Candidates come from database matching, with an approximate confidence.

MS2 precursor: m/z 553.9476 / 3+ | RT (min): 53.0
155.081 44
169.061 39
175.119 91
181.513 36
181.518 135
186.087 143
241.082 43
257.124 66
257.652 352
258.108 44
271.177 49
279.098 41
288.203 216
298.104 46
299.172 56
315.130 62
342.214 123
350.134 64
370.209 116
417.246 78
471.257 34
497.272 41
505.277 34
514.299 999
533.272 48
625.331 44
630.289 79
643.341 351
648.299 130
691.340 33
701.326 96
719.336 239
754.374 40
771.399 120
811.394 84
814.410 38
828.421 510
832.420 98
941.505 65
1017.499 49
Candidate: AGAGLYDALGQEPELR - 99%
Error: -3.3 ppm
Share of listed intensity explained: 93%
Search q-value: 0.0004
Organism: Chlamydomonas reinhardtii
Observed mass: 1658.821 Da
Matched peaks:
mz,ion
175.119,y1 +R
288.203,y2 +L
417.246,y3 +E
514.299,y4 +P
257.652,y4++
643.341,y5 +E
771.399,y6 +Q
828.421,y7 +G
941.505,y8 +L
471.257,y8++
257.124,b4
370.209,b5 +L
533.272,b6 +Y
648.299,b7 +D
719.336,b8 +A
832.420,b9 +L
1017.499,b11 +GQ
271.177,y2-NH3
497.272,y4-NH3
625.331,y5-H2O
754.374,y6-NH3
811.394,y7-NH3
630.289,b7-H2O
701.326,b8-H2O
814.410,b9-H2O
342.214,a5
505.277,a6
691.340,a8
186.087,internal GQ
258.108,internal QE
279.098,internal YD
299.172,internal LGQ
315.130,internal GQE
350.134,internal YDA

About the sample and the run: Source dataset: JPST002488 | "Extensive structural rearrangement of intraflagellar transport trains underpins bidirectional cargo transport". Biological source: Chlamydomonas reinhardtii. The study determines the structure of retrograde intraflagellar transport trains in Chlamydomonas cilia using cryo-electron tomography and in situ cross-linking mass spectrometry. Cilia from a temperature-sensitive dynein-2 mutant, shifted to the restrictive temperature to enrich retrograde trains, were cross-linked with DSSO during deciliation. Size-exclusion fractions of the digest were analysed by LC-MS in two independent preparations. The sample: strain: CC-4422 (dhc1b-3, mt+); genotype: dhc1b-3 temperature-sensitive dynein-2 heavy chain mutant; material: cilia; treatment: 34 °C for 10 hours, in situ DSSO cross-linking; medium: Tris-acetate-phosphate (TAP); extract: DSSO cross-linked peptides, size exclusion chromatography fraction; fraction: SEC C4. The digesting enzyme was trypsin. The mass spectrometer used for acquisition was Orbitrap Eclipse.